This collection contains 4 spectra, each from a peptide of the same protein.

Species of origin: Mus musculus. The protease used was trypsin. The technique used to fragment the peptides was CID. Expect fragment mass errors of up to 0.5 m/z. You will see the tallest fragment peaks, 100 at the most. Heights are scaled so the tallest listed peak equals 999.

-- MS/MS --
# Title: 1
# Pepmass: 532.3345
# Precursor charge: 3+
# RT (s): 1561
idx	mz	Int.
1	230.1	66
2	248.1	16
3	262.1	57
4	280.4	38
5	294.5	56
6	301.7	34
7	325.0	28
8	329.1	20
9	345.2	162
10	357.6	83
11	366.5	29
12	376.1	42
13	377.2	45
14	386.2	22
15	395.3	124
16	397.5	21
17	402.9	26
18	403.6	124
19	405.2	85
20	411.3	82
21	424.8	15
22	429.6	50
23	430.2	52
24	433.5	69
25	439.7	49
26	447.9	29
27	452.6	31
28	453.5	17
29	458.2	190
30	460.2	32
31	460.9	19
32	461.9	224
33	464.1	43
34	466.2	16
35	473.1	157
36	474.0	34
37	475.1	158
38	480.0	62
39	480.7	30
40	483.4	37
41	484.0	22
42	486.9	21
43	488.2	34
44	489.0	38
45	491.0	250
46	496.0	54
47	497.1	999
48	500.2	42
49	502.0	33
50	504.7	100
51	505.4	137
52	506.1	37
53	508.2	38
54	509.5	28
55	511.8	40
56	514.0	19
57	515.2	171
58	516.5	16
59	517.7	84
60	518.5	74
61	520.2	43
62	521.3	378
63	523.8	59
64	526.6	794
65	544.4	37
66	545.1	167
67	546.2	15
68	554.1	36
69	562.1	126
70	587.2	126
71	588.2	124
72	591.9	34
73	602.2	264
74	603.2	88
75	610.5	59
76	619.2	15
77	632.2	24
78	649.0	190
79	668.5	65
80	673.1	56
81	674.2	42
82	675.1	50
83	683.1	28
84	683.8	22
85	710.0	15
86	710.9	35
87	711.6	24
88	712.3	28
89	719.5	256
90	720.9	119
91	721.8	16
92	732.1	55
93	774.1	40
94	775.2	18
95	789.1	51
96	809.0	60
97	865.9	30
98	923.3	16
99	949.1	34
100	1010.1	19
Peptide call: [TMT6plex]-K[TMT6plex]PHTAPEK[TMT6plex], almost certain, 99%
Labelled peaks:
mz,ion
376.1,y1
602.2,y3
673.1,y4
504.7,y7++
587.2,b1
411.3,b3++
461.9,b4++
497.1,b5++
526.6,p-H2O+++
603.2,y3 isotope

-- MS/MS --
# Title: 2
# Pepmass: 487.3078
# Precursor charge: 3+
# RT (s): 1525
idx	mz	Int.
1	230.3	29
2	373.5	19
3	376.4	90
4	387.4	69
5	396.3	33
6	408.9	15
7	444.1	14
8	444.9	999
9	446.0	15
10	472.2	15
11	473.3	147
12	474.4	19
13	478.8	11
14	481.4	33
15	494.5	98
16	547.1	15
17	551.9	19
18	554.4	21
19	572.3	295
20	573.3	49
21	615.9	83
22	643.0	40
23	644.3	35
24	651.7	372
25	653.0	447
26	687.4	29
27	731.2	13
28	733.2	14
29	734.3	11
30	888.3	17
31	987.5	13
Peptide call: [TMT6plex]-GK[TMT6plex]EDVPK[TMT6plex], almost certain, 99%
Labelled peaks:
mz,ion
376.4,y1
473.3,y2
572.3,y3
687.4,y4
644.3,b2
387.4,b3++
444.9,b4++
494.5,b5++
554.4,y3-H2O
481.4,p-H2O+++
474.4,y2 isotope
573.3,y3 isotope

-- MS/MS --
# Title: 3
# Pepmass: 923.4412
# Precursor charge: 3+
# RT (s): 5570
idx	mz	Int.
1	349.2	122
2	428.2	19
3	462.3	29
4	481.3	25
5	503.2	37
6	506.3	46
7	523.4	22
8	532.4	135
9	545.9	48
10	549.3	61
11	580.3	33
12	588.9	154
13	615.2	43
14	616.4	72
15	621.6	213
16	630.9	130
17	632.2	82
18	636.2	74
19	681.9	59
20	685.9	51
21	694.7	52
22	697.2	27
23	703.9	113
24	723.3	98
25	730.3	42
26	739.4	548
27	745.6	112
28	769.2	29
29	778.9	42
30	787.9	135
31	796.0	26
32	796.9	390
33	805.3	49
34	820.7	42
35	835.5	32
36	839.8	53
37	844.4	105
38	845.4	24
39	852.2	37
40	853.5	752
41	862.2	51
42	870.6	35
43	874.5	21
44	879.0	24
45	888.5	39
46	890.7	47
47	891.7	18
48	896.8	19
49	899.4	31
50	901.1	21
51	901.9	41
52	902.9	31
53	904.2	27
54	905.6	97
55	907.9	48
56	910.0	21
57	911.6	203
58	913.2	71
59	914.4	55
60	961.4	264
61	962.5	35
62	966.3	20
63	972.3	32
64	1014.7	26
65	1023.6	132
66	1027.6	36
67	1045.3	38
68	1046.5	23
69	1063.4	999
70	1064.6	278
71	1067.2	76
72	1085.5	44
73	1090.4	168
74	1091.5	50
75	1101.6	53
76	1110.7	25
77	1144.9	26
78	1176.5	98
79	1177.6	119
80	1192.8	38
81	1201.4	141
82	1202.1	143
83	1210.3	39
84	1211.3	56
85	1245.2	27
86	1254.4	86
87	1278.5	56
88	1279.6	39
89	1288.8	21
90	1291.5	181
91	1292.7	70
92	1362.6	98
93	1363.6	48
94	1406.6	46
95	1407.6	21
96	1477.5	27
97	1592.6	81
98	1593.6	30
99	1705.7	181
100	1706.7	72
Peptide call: [TMT6plex]-EFDPSGVESTQADLPNESSSLSSR, almost certain, 99%
Labelled peaks:
mz,ion
349.2,y3
462.3,y4
549.3,y5
636.2,y6
723.3,y7
966.3,y9
1063.4,y10
532.4,y10++
1176.5,y11
588.9,y11++
1291.5,y12
1362.6,y13
681.9,y13++
745.6,y14++
839.8,y16++
506.3,b2
805.3,b5
961.4,b7
1090.4,b8
1177.6,b9
1278.5,b10
1406.6,b11
703.9,b11++
739.4,b12++
1592.6,b13
796.9,b13++
1705.7,b14
853.5,b14++
901.9,b15++
1023.6,b17++
1254.4,b22++
787.9,b13-H2O++ or y15-NH3++
844.4,b14-H2O++ or b6-H2O
962.5,b7 isotope
1064.6,y10 isotope
1091.5,b8 isotope
1279.6,b10 isotope
1292.7,y12 isotope
1363.6,y13 isotope
1407.6,b11 isotope
1593.6,b13 isotope
1706.7,b14 isotope

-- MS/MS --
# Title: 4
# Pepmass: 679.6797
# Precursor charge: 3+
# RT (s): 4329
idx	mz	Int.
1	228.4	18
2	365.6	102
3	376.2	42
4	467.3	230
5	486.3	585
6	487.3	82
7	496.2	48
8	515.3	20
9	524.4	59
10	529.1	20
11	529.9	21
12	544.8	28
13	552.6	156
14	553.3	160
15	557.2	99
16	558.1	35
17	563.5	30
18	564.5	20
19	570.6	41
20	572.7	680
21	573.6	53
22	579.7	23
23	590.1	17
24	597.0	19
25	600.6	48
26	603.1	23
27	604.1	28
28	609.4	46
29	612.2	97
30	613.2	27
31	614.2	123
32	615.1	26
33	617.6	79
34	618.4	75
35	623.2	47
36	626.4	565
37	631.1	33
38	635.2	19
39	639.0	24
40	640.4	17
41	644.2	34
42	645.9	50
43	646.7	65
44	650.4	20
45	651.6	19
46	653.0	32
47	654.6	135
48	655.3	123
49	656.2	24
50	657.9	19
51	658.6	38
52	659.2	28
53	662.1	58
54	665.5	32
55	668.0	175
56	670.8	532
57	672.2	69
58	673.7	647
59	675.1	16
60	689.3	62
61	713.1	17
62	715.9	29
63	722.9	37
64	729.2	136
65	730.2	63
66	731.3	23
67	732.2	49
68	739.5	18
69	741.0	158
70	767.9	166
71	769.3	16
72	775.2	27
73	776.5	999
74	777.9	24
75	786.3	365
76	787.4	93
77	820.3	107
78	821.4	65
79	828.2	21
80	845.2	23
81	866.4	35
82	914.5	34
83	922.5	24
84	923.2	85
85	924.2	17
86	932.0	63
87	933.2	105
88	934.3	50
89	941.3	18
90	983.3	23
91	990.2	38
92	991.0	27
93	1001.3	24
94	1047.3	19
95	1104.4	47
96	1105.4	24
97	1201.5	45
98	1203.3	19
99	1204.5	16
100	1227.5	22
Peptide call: [TMT6plex]-ASSDVMLNGFGGDAPTLR, almost certain, 99%
Labelled peaks:
mz,ion
486.3,y4
557.2,y5
672.2,y6
729.2,y7
786.3,y8
467.3,y9++
609.4,y12++
689.3,b5
820.3,b6
626.4,b10++
654.6,b11++
741.0,b13++
776.5,b14++
552.6,y11++ or b9++
933.2,y9 or b7
673.7,p-H2O+++
487.3,y4 isotope
558.1,y5 isotope
730.2,y7 isotope
787.4,y8 isotope
821.4,b6 isotope

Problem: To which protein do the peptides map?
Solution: Ankyrin-2 (Ank2, Q8C8R3).